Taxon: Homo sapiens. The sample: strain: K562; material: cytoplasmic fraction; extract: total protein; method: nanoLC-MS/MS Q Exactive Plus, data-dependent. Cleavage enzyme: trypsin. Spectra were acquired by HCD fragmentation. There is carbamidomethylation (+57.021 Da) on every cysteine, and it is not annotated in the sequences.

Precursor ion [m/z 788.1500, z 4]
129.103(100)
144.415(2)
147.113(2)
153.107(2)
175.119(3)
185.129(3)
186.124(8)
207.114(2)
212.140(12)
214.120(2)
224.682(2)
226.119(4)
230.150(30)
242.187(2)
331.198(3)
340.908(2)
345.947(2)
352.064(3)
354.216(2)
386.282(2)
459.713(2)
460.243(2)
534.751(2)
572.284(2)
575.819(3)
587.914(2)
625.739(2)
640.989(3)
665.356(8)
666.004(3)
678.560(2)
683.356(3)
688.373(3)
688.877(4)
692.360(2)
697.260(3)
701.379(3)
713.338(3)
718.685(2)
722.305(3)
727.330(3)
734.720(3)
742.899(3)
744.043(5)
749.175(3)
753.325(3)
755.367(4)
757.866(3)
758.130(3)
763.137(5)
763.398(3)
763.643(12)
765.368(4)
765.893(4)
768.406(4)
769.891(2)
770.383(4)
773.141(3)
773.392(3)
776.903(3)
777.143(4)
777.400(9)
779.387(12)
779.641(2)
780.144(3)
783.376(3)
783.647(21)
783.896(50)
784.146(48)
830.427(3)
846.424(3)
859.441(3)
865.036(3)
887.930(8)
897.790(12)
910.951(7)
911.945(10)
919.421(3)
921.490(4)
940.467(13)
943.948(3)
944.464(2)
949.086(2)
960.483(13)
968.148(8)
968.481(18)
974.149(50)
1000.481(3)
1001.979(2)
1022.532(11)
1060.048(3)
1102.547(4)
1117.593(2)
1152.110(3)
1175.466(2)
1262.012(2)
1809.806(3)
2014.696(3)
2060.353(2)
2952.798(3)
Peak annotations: y1 = 147.113; y8 = 921.490; y9 = 1022.532; y10^2+ = 575.819; y12^2+ = 688.373; y15^2+ = 846.424; y16^2+ = 910.951; y17^2+ = 960.483; y18^3+ = 683.356; y19^2+ = 1060.048; y21^2+ = 1152.110; y21^3+ = 768.406; y23^3+ = 830.427; y24^3+ = 859.441; y26^3+ = 940.467; y27^3+ = 974.149; b2 = 230.150; b3 = 331.198; b4 = 460.243; b9^2+ = 459.713; b11 = 1102.547; b13^2+ = 665.356; b17^2+ = 887.930; b19^2+ = 1000.481; y1-H2O = 129.103; y2-H2O = 242.187; b2-H2O = 212.140; prec-H2O^4+ = 783.647; prec-NH3^4+ = 783.896; int PQK = 354.216; y12^2+ isotope = 688.877; prec-NH3^4+ isotope = 784.146
Shortlist:
* TKTENSGEALAKVEDSNPQKTSATKNCLK | 0.99
PTMs: only the fixed ones; Calculated mass: 3148.5670 Da; Error: +1.2 ppm; Share of listed intensity explained: 62%; From protein: Thymocyte nuclear protein 1 (THYN1, Q9P016); Position in protein: 23-51; Residues whose order the peaks leave open: T1-K2, G7-E8, D15-N17, P18-Q19, S22-L28